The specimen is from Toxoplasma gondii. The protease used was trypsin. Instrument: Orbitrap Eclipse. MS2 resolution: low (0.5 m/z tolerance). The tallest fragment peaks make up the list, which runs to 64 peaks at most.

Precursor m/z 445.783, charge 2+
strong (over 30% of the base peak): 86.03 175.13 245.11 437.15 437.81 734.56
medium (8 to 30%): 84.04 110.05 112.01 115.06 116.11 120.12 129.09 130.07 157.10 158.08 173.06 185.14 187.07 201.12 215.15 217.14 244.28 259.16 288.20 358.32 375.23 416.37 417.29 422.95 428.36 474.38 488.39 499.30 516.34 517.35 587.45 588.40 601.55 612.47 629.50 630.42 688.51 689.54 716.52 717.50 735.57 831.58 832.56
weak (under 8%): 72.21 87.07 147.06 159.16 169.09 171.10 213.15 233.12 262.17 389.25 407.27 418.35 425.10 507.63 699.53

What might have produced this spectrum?
RFIVLSR
Confidence: almost certain, 99%
Competing matches: n/a

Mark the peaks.
175.13: y1 +R | 262.17: y2 +S | 375.23: y3 +L | 474.38: y4 +V | 587.45: y5 +I | 734.56: y6 +F | 417.29: b3 +RFI | 516.34: b4 +V | 629.50: b5 +L | 716.52: b6 +S | 157.10: y1-H2O | 358.32: y3-NH3 | 499.30: b4-NH3 | 612.47: b5-NH3 | 699.53: b6-NH3 | 129.09: a1 | 389.25: a3 | 488.39: a4 | 688.51: a6 | 437.15: precursor-H2O(2+) | 72.21: imm V | 86.03: imm L/I | 120.12: imm F | 517.35: b4 isotope | 588.40: y5 isotope | 630.42: b5 isotope | 735.57: y6 isotope